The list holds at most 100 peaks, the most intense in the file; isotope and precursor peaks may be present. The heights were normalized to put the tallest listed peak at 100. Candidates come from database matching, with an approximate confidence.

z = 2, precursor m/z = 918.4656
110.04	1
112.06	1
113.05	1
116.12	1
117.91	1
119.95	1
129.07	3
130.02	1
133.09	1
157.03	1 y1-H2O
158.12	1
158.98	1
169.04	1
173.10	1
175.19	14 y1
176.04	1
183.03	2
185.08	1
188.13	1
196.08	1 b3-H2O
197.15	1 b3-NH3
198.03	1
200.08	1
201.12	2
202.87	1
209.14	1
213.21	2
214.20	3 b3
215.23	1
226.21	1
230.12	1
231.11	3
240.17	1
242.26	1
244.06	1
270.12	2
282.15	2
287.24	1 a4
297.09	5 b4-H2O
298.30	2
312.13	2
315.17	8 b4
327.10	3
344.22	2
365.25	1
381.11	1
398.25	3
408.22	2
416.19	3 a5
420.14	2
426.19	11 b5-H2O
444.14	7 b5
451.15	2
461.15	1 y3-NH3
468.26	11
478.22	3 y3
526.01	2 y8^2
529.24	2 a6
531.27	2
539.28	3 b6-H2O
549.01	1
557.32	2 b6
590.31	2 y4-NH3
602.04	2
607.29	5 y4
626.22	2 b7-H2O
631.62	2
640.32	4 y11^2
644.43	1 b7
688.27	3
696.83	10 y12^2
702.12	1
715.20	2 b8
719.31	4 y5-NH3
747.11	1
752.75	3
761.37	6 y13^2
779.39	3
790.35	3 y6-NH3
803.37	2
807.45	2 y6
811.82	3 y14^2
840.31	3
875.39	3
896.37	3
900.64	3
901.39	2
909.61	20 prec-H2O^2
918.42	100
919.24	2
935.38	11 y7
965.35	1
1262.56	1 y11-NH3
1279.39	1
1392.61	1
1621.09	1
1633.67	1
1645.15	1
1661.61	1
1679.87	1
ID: GGVTEISAADKAEEFRR (confident)
PTMs: none
Calculated mass: 1834.9173 Da
Mass error: -0.4 ppm
Matched intensity: 43%
Measured neutral mass: 1834.917 Da
Stretches of unproven order: G1-V3, A12-E13, F15-R16

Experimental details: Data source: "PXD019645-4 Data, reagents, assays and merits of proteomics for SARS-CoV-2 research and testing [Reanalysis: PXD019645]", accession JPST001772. The proteins were cleaved with trypsin. Mass spectrometer: Orbitrap Fusion Lumos. Fragment masses are of low resolution, good to about 0.5 m/z.